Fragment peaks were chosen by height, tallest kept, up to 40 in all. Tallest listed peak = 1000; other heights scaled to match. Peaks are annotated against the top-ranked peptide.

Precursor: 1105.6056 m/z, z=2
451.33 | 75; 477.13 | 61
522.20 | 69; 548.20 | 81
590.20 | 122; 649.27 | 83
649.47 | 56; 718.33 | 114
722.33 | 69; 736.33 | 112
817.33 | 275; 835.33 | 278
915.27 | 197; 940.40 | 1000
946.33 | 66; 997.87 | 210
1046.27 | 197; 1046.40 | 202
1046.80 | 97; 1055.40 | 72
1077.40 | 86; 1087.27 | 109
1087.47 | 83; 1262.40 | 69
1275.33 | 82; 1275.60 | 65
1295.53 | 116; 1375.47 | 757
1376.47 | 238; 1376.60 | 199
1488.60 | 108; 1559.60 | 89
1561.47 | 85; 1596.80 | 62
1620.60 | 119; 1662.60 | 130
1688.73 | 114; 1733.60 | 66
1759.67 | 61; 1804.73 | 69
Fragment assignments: [(451.33, "y1+"), (522.20, "y2+"), (722.33, "y4+"), (835.33, "y5+"), (1077.40, "y7+"), (1262.40, "b8+"), (1375.47, "b9+"), (1488.60, "b10+"), (1559.60, "b11+"), (1688.73, "b12+"), (1759.67, "b13+"), (817.33, "y5-H2O+"), (1376.47, "b9+ M+1")]
Peptide matches:
- [TMTpro]-DDPSVSK[Succinyl]EILAEAK[TMTpro] [90%]
PTMs: a TMTpro tag on the N-terminus, succinylation on K7 and a TMTpro tag on K14
Formula: C84[13C]14H162N18[15N]4O34
Mass error: -0.4 ppm
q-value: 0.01
Source protein: Immunoglobulin G-binding protein A (spa, P38507)
Position in protein: 305-318
Protein's organism: Staphylococcus aureus
Measured neutral mass: 2209.197 Da

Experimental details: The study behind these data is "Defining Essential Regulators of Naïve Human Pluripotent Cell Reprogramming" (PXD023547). Source organism: Homo sapiens. The study identifies regulators of human primed-to-naïve pluripotent stem cell reprogramming using a genome-wide CRISPR screen. The mass spectrometry part uses qPLEX-RIME to compare chromatin-bound interactors of the PRC1.3 subunit PCGF3 in primed cells, primed cells after 48 hours in 5i/L/A reprogramming medium, naïve cells and primed cells lacking PCGF3/5, multiplexed with TMT 16-plex. Sample details: material: pluripotent stem cell chromatin; extract: anti-PCGF3+5 chromatin immunoprecipitation (RIME). The digestion used trypsin. Note that the data were acquired on Orbitrap Fusion Lumos with CID fragmentation. Fragment m/z values are accurate only to about 0.5.